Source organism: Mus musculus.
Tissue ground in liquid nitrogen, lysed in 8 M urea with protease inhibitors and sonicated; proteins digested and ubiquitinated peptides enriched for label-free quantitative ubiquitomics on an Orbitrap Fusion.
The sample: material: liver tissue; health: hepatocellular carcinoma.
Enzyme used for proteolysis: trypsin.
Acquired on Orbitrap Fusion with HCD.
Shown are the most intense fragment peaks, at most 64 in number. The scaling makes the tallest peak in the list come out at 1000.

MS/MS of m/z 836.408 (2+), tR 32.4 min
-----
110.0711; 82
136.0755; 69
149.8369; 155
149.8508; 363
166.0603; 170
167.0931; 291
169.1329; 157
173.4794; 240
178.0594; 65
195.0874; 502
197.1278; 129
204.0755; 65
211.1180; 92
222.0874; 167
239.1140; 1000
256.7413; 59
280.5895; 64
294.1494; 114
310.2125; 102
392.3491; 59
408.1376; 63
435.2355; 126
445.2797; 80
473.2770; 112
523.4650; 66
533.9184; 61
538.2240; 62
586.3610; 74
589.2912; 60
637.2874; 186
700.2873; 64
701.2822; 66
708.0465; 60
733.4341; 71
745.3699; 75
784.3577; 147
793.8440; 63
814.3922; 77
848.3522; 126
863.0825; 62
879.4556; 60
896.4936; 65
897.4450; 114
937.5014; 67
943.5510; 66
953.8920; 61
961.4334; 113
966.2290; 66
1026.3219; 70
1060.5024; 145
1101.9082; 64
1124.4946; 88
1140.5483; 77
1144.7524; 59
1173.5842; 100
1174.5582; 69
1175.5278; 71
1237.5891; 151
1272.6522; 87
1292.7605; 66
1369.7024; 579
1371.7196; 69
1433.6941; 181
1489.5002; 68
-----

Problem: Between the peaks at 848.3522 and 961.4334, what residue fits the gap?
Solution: Difference 113.0812, in line with leucine or isoleucine (L/I) (residue mass 113.0841).

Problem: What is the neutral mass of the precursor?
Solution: That works out to 1670.801 Da: (m/z − 1.00728) × 2.

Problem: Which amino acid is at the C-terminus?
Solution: K, that is, lysine.

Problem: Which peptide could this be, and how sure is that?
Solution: THPVLYLFYEDM(+15.99)K, probability 0.99

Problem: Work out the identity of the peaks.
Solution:
110.0711: immonium H
136.0755: immonium Y
211.1180: a2
239.1140: b2
294.1494: y2
310.2125: int. PVL
408.1376: int. YED
435.2355: b4
473.2770: int. PVLY
538.2240: y4
586.3610: int. PVLYL
637.2874: y5-CH4SO
701.2822: y5
733.4341: int. PVLYLF
784.3577: y6-CH4SO
848.3522: y6
961.4334: y7
1060.5024: y8-CH4SO
1124.4946: y8
1173.5842: y9-CH4SO
1237.5891: y9
1272.6522: y10-CH4SO
1369.7024: y11-CH4SO
1433.6941: y11

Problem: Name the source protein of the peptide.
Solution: Sulfotransferase 1A1 (Sult1a1, P52840), residues 181 to 193; number of other genes with the same peptide: 1.

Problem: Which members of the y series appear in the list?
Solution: y2, y4, y5, y6, y7, y8, y9 and y11.

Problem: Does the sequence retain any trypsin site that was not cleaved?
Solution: Count: 0.